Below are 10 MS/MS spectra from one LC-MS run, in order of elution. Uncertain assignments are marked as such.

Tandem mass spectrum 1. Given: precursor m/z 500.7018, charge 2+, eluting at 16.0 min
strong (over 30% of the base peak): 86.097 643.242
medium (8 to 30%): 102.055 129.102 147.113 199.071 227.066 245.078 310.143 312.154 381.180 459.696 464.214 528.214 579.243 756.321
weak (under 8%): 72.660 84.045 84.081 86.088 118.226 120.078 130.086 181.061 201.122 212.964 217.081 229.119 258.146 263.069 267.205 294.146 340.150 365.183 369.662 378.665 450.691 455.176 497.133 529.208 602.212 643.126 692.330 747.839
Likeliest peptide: EDIDM(ox)AM(diox)K 0.90
Precursor mass error: +0.1 ppm
Bonds covered: 6 of 7
Taxon: Bos taurus
Observed mass: 999.389 Da
Fragment assignments:
84.045	imm(E-H2O)
84.081	imm(K-NH3)
86.097	imm(L/I)
102.055	a1
129.102	y1-H2O
130.086	y1-NH3
147.113	y1
201.122	internal DI-CO
217.081	a2
227.066	b2-H2O
229.119	internal DI
245.078	b2
263.069	internal DM(ox)
310.143	y2
340.150	b3-H2O
369.662	y6-H2O^2+
378.665	y6^2+
381.180	y3
455.176	b4-H2O
464.214	y4-CH4SO
497.133	internal DM(ox)AM(diox)
528.214	y4
579.243	y5-CH4SO
602.212	b5-H2O
643.242	y5
692.330	y6-CH4SO
756.321	y6

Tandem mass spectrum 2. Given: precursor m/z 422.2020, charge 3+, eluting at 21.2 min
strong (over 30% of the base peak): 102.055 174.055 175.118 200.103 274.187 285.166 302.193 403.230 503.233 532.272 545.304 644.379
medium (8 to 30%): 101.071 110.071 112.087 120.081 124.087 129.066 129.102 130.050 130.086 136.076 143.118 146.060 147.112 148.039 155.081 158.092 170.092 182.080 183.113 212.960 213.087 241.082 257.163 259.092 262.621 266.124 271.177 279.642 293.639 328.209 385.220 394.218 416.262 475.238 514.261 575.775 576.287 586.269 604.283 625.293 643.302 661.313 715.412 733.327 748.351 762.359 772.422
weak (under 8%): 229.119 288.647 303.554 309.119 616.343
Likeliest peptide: RQW(diox)TEEEVR 0.90
Precursor mass error: -0.2 ppm
Bonds covered: 7 of 8
Taxon: Bos taurus
Observed mass: 1263.584 Da
Fragment assignments:
101.071	imm(Q)
102.055	imm(E)
112.087	imm(R-NH3)
158.092	y1-NH3
175.118	y1
229.119	internal EV
241.082	internal EE-H2O
257.163	y2-NH3
259.092	internal EE
274.187	y2
285.166	b2
293.639	b4-H2O^2+
385.220	y3-H2O
403.230	y3
475.238	a3
503.233	b3
514.261	y4-H2O
532.272	y4
576.287	a4
586.269	b4-H2O
604.283	b4
643.302	y5-H2O
661.313	y5
733.327	b5
762.359	y6

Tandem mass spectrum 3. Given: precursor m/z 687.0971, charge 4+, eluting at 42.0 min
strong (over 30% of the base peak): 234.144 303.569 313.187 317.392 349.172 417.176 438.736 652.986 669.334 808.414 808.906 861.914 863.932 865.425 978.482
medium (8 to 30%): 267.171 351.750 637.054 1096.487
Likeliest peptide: AIQISYNPDQPSKPNNIESATKN(deam)SK 0.85
Precursor mass error: -0.9 ppm
Bonds covered: 7 of 24
Taxon: Bos taurus
Observed mass: 2744.359 Da
Fragment assignments:
234.144	y2
313.187	b3
349.172	y3
669.334	y24^4+
808.414	y15^2+
863.932	y16-NH3^2+
865.425	y8
978.482	y18^2+

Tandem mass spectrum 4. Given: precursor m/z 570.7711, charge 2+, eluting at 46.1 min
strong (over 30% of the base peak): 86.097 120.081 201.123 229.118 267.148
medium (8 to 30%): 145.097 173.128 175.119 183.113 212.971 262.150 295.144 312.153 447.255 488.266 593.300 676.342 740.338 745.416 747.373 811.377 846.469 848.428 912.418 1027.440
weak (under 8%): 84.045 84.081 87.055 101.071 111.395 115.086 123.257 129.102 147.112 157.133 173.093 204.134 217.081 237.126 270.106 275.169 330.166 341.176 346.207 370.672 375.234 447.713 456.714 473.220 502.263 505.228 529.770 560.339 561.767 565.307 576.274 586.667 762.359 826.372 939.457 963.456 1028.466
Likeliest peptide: LDTAM(ox)W(diox)LSR 0.90
Precursor mass error: -0.4 ppm
Bonds covered: 8 of 8
Taxon: Bos taurus
Observed mass: 1139.528 Da
Fragment assignments:
86.097	imm(L/I)
145.097	internal TA-CO
173.093	internal TA
175.119	y1
201.123	a2
217.081	internal DT
229.118	b2
262.150	y2
312.153	b3-H2O
330.166	b3
370.672	y5^2+
375.234	y3
447.713	y7-H2O^2+
456.714	y7^2+
505.228	y8-H2O^2+
561.767	prec-H2O^2+
576.274	y4-NH3
593.300	y4
676.342	y5-CH4SO
740.338	y5
747.373	y6-CH4SO
811.377	y6
848.428	y7-CH4SO
912.418	y7
963.456	y8-CH4SO
1027.440	y8

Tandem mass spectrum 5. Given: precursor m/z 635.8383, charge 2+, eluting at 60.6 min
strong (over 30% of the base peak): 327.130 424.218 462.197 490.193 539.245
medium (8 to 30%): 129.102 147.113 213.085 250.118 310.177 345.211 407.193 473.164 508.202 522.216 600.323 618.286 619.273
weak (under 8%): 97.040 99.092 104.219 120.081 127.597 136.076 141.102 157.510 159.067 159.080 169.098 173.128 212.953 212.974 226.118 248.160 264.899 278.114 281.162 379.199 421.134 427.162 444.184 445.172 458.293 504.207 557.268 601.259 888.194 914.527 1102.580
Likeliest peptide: APGMDQ(deam)LVLPTK 0.85
Precursor mass error: -1.4 ppm
Bonds covered: 8 of 11
Taxon: Bos taurus
Observed mass: 1269.662 Da
Fragment assignments:
129.102	y1-H2O
141.102	a2
147.113	y1
169.098	b2
226.118	b3
248.160	y2
345.211	y3
458.293	y4
600.323	y11^2+
914.527	y8
1102.580	y10

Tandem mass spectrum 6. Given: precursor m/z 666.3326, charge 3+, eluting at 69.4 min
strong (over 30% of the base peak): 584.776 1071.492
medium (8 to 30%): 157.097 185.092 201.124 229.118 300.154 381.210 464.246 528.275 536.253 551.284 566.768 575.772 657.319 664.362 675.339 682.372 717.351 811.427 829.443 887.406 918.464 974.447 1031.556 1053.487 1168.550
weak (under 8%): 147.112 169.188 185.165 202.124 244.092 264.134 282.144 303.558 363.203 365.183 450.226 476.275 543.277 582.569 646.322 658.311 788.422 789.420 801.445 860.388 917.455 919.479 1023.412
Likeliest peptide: SPPSVTLFPPSTEELN(-nh3)GNK 0.35 / SPPSVTLFPPSTEELNGN(-nh3)K 0.35
Too few site-determining ions to place the modification firmly.
Observed mass: 1995.976 Da
Fragment assignments, taking the likeliest candidate:
147.112	y1
157.097	a2
185.092	b2
201.124	internal VT
264.134	b3-H2O
282.144	b3
381.210	internal PPSV
528.275	y5
536.253	y10^2+
551.284	b6-H2O
575.772	y11-H2O^2+
584.776	y11^2+
657.319	y6
658.311	y12^2+
664.362	b7-H2O
682.372	b7
801.445	a8
811.427	b8-H2O
829.443	b8
887.406	y8
974.447	y9
1053.487	y10-H2O
1071.492	y10
1168.550	y11

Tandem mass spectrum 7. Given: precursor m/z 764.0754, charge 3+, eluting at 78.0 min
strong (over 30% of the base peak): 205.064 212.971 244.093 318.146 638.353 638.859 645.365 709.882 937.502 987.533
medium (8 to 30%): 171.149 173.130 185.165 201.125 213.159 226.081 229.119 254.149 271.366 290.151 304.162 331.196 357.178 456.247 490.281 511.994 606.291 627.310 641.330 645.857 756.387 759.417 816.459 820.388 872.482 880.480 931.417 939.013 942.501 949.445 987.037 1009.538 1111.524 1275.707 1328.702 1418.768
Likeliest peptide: M(ox)GLVDQLVE(me)PLGPGVKPPEER 0.35
Observed mass: 2289.204 Da
Fragment assignments:
205.064	b2
254.149	b3-CH4SO
290.151	a3
304.162	y2
318.146	b3
357.178	internal DQL
456.247	y8^2+
627.310	y5
638.353	y12^2+
638.859	y12^2+ isotope
709.882	y13^2+
759.417	y14^2+
872.482	b17-NH3^2+
937.502	y17^2+
987.037	y18^2+
987.533	y18^2+ isotope
1275.707	y12
1418.768	y13

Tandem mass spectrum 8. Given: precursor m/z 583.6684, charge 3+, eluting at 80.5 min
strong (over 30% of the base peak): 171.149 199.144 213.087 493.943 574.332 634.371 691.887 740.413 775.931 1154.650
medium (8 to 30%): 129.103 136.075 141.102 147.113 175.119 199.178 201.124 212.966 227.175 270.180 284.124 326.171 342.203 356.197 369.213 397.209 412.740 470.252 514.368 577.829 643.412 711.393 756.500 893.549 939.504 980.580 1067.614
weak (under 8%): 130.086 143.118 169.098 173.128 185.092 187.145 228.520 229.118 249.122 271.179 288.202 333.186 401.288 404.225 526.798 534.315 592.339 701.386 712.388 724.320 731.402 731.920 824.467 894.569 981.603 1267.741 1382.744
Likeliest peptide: no confident match
Observed mass: 1747.983 Da

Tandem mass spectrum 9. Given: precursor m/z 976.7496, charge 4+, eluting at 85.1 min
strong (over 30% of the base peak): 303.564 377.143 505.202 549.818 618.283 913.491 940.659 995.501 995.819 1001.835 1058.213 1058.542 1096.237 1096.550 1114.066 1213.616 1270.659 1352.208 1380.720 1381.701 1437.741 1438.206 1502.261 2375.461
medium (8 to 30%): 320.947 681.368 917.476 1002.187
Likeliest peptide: NDFQLIGIQDGYLSLLQ(deam)DSGEVREDLRLPEGDLGK 0.35
Observed mass: 3902.969 Da
Fragment assignments:
377.143	b3
505.202	b4
618.283	b5
1001.835	y27^3+
1058.542	y29^3+
1096.237	b29^3+
1114.066	y20^2+
1270.659	y23^2+
1352.208	y24^2+
1380.720	y25^2+
1438.206	y26^2+
1502.261	y27^2+

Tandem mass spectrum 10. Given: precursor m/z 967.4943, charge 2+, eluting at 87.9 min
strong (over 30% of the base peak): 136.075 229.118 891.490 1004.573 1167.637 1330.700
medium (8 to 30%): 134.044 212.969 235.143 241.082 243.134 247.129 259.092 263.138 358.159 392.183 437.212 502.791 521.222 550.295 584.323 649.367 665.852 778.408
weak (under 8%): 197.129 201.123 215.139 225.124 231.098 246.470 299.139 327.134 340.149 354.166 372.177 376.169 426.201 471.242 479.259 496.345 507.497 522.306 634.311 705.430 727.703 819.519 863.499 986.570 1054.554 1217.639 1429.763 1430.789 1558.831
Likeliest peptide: ADIHLVELLYYVEELD 0.99
Precursor mass error: +1.0 ppm
Bonds covered: 12 of 15
Observed mass: 1932.974 Da
Fragment assignments:
134.044	y1
136.075	imm(Y)
215.139	internal EL-CO
225.124	internal EL-H2O
229.118	y2-H2O
231.098	internal EE-CO
235.143	internal YV-CO
241.082	internal EE-H2O
243.134	internal EL
247.129	y2
259.092	internal EE
263.138	internal YV
299.139	internal YY-CO
327.134	internal YY
354.166	internal EEL-H2O
358.159	y3-H2O
372.177	internal EEL
376.169	y3
392.183	internal YVE
426.201	internal YYV
437.212	b4
471.242	internal VEEL
479.259	internal DIHL
502.791	b9^2+
521.222	internal YVEE
550.295	b5
584.323	b10^2+
649.367	b6
665.852	b11^2+
778.408	b7
863.499	a8
891.490	b8
986.570	b9-H2O
1004.573	b9
1167.637	b10
1330.700	b11
1429.763	b12

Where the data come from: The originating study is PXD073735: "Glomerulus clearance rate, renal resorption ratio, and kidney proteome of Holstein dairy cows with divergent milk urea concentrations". The origin of the sample is Bos taurus. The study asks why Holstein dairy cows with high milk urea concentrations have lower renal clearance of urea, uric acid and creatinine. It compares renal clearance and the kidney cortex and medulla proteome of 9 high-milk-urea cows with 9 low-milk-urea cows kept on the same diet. Sample details: strain: German Holstein; material: kidney cortex and medulla; medium: total mixed ration, 15% crude protein. Proteins were subjected to digestion with trypsin. The instrument was Q Exactive HF.